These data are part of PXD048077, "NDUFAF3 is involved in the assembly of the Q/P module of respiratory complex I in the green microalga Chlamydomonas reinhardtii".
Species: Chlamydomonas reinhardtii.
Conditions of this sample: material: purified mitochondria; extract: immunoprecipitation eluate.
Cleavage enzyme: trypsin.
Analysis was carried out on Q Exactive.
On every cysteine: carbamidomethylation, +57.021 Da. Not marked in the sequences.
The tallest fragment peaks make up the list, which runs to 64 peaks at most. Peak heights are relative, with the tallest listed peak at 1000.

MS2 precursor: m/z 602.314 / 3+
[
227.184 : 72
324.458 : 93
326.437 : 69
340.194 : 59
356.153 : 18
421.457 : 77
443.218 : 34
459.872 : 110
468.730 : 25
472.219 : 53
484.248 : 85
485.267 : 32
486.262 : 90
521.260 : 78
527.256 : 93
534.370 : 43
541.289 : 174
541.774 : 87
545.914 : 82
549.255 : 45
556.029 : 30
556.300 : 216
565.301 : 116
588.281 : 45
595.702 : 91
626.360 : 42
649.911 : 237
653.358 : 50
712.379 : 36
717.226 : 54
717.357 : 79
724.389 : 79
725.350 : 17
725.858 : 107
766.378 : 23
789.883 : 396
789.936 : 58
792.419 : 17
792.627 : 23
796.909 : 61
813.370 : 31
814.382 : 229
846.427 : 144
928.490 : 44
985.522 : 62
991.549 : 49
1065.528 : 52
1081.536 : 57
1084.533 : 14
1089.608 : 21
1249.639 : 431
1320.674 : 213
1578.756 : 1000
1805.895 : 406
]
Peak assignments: y(6) = 814.382, y(9) = 1081.536, y(11) = 1249.639, y(12) = 1320.674, y(14) = 1578.756, y(14)^2 = 789.883, y(15)^2 = 846.427, b(4) = 485.267, b(5) = 556.300, b(6) = 653.358, b(7) = 724.389, b(10) = 991.549, int. IEEA = 443.218
Best hit: IIEEAPAPGLPEEFHR
Chance of being right: 0.99
PTMs: none
Chemical formula: C82H125N21O25
Calculated mass: 1803.9155 Da
Explained intensity: 49%
Bonds covered: 7 of 15
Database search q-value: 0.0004
Precursor neutral mass: 1803.920 Da
Order taken from the database: P8-L10, P11-R16